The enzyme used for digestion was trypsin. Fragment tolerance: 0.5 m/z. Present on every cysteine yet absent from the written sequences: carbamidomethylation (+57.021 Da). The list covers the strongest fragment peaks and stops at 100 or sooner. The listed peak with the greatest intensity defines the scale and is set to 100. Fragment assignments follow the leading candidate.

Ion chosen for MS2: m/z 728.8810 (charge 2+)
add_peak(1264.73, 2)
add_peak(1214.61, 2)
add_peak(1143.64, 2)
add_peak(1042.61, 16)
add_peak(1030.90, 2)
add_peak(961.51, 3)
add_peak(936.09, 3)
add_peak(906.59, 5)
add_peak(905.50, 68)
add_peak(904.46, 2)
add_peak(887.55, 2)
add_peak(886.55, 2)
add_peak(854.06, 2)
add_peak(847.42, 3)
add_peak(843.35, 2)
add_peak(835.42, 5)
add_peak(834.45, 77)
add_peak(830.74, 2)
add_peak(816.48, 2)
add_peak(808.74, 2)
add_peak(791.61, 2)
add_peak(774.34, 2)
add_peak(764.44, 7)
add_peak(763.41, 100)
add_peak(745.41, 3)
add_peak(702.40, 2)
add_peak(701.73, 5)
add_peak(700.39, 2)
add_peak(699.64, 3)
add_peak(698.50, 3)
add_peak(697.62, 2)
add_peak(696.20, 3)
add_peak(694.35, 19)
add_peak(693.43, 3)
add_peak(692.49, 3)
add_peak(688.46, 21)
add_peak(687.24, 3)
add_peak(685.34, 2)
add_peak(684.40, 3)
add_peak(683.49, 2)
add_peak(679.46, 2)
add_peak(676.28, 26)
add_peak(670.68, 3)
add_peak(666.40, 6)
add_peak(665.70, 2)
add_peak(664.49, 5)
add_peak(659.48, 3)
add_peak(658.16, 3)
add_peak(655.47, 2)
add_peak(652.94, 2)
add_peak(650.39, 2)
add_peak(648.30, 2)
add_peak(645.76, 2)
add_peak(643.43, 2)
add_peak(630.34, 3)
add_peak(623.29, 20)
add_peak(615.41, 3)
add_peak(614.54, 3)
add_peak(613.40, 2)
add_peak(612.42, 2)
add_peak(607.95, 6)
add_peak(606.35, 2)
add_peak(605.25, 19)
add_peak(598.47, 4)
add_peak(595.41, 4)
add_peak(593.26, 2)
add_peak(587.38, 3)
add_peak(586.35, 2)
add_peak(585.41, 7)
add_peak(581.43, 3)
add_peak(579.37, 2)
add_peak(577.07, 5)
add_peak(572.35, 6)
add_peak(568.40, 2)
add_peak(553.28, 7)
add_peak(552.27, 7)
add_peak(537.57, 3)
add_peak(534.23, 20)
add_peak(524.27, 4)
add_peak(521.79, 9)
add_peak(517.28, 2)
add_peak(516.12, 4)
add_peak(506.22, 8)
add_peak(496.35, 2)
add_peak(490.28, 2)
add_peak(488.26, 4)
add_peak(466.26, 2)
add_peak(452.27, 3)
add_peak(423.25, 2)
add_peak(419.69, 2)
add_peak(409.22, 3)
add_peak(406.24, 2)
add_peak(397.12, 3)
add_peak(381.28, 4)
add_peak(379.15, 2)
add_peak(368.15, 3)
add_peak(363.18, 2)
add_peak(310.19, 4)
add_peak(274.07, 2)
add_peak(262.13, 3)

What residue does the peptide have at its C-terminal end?
Arginine (R).

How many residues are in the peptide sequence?
Peptide length = 14 residues.

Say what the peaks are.
397.12: b4-H2O
409.22: y3
496.35: y4
521.79: y10^2+
524.27: a5
534.23: b5-H2O
552.27: b5
553.28: y5
572.35: y11^2+
595.41: a6
605.25: b6-H2O
606.35: b6-H2O isotope
623.29: b6
666.40: y6
676.28: b7-H2O
694.35: b7
745.41: y7-H2O
763.41: y7
764.44: y7 isotope
834.45: y8
835.42: y8 isotope
904.46: b9
905.50: y9
906.59: y9 isotope
961.51: b10
1042.61: y10
1143.64: y11

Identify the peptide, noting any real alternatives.
ELATHAAPLGSYAR (confidence 0.99)

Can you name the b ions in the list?
b5, b6, b7, b9 and b10.

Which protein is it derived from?
Apical junction component 1 homolog (Ajm1, A2AJA9, Mus musculus), residues 784 to 797 (shared; other genes: 1).